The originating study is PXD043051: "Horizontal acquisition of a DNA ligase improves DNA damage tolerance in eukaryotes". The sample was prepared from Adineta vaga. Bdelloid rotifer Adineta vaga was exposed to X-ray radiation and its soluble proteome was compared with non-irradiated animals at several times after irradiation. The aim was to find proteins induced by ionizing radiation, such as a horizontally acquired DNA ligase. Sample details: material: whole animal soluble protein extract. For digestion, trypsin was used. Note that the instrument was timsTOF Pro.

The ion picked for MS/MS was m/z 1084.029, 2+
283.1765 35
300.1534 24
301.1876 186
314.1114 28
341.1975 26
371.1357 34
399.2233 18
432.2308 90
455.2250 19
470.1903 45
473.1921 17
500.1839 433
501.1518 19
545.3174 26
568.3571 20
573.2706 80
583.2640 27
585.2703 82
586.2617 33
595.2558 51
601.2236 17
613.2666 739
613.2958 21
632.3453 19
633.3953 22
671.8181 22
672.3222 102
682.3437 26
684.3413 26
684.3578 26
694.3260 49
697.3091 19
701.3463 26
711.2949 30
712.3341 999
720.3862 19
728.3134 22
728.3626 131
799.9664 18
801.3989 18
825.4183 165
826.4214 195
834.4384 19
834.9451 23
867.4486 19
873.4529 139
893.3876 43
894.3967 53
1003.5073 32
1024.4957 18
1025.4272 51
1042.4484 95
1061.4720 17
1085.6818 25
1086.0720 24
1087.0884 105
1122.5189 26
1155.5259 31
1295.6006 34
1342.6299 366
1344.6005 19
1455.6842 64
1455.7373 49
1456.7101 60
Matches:
1. C(+39.99)GIGELVLPENEPGSSIMPGK, favoured, 70%
2. something else, outside chance, 30%
Measured neutral mass: 2166.043 Da
Annotated peaks:
y3-H2O	283.1765
internal-IGE	300.1534
y3	301.1876
b4	371.1357
internal-GELV	399.2233
y4	432.2308
internal-PENE	470.1903
b5	500.1839
y5	545.3174
internal-PGSSIM	573.2706
a6	585.2703
b6-H2O	595.2558
b6	613.2666
y6	632.3453
y13^2	671.8181
a7	684.3413
b7-H2O	694.3260
b7	712.3341
y14^2	728.3626
b8	825.4183
y16^2	834.4384
y16^2 isotope	834.9451
y9	873.4529
y20-H2O^2	1003.5073
y13	1342.6299